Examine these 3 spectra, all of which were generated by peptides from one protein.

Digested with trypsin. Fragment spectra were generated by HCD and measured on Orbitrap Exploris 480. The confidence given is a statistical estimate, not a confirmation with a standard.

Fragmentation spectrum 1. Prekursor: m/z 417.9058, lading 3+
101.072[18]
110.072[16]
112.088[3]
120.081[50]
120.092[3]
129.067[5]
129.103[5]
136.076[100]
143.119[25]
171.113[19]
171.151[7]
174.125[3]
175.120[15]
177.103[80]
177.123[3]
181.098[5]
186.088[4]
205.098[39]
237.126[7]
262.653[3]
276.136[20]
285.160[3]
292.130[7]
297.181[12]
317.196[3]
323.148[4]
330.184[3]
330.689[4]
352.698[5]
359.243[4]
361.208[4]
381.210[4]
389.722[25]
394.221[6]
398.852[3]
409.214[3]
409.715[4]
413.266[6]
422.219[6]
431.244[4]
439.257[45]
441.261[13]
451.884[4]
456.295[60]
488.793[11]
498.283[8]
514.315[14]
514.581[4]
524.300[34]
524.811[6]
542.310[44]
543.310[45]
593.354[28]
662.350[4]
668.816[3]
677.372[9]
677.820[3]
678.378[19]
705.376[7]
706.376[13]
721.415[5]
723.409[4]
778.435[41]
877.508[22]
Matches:
* GFAVVGQHPAIR | 99%
Assignments:
- 101.072: imm Q
- 110.072: imm H
- 112.088: imm R-NH3
- 120.081: imm F
- 143.119: internal AV-CO
- 171.113: internal AV
- 175.120: y1
- 177.103: a2
- 186.088: internal GQ
- 205.098: b2
- 276.136: b3
- 285.160: internal VGQ
- 297.181: y5 2+
- 323.148: internal GQH
- 352.698: y6-NH3 2+
- 359.243: y3
- 361.208: y6 2+
- 381.210: y7-NH3 2+
- 389.722: y7 2+
- 422.219: internal VGQH
- 439.257: y8 2+
- 456.295: y4
- 488.793: y9 2+
- 593.354: y5
- 721.415: y6
- 778.435: y7
- 877.508: y8

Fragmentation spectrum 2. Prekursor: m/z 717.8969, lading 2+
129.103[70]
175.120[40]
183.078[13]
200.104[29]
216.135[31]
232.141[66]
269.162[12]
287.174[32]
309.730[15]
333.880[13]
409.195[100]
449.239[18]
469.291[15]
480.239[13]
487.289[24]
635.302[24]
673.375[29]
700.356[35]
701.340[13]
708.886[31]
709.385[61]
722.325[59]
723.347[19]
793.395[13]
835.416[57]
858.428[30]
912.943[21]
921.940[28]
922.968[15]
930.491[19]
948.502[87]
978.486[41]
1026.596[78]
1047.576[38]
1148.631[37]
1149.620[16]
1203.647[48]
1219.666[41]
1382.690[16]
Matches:
* SKATVLISGESGTGK | 99%
Assignments:
- 129.103: y1-H2O
- 216.135: b2
- 269.162: b3-H2O
- 287.174: b3
- 449.239: y5
- 487.289: b5
- 635.302: y7
- 708.886: precursor-H2O 2+
- 709.385: precursor-NH3 2+
- 722.325: y8
- 835.416: y9
- 930.491: y10-H2O
- 948.502: y10
- 1047.576: y11
- 1148.631: y12
- 1219.666: y13

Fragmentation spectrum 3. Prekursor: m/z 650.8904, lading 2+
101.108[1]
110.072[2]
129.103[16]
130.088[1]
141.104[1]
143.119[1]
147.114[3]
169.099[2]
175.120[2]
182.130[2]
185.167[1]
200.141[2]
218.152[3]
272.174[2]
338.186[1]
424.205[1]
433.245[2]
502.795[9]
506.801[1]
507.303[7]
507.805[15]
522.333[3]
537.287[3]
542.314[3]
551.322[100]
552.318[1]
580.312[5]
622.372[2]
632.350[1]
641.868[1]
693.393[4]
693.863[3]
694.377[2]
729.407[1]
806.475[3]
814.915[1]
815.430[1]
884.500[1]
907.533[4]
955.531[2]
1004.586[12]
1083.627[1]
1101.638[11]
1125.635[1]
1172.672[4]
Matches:
* KAPPTLIFSQAK | 99%
Assignments:
- 101.108: a1
- 129.103: y1-H2O
- 130.088: y1-NH3
- 141.104: internal AP-CO
- 147.114: y1
- 169.099: internal AP
- 182.130: b2-H2O
- 200.141: b2
- 218.152: y2
- 433.245: y4
- 502.795: y9 2+
- 522.333: internal PPTLI
- 542.314: b10 2+
- 551.322: y10 2+
- 580.312: y5
- 693.393: y6
- 806.475: y7
- 907.533: y8
- 1004.586: y9
- 1083.627: b10
- 1101.638: y10
- 1172.672: y11

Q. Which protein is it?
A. Sigma-54-dependent Fis family transcriptional regulator (C3Y92_14255, A0A4V0YR25, Solidesulfovibrio carbinolicus).

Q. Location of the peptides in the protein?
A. KAPPTLIFSQAK (44-55), GFAVVGQHPAIR (149-160), SKATVLISGESGTGK (172-186).

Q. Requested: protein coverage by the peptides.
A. Sequence coverage: 39/501 residues, 8%.